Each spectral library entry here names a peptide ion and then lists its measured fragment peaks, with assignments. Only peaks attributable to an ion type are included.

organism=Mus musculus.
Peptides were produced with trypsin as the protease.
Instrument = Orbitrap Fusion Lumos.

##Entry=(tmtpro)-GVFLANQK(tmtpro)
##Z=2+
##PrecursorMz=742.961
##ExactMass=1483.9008
peak_mz  RelativeIntensity  ion
120.081  389  Imm-F
305.216  851  whole tag
362.238  519  b1
451.321  999  y1
461.307  595  b2
562.357  186  y2-NH3
579.378  279  y2
580.373  199  a3
608.378  887  b3
693.431  485  y3
721.462  559  b4
764.463  467  y4
792.507  355  b5
906.537  288  b6
Assignment confidence: near certain, 99%

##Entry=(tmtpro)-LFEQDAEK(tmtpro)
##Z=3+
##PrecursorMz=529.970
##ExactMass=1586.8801
peak_mz  RelativeIntensity  ion
101.071  184  Imm-Q
102.055  434  Imm-E
120.081  507  Imm-F
159.077  81  int. DA-CO
173.094  54  int. AE-CO
187.072  44  int. DA
201.088  39  int. AE
226.162  21  y1(2+)
244.093  119  int. QD
249.125  48  int. FE-CO
277.120  66  int. FE
281.682  65  y2-H2O(2+)
305.216  299  whole tag
390.304  249  a1
418.301  999  b1
451.323  733  y1
537.373  103  a2
562.356  117  y2-H2O
565.369  819  b2
580.366  372  y2
651.402  166  y3
666.414  127  a3
694.413  438  b3
766.427  79  y4
822.479  43  b4
937.505  74  b5
Assignment confidence: near certain, 99%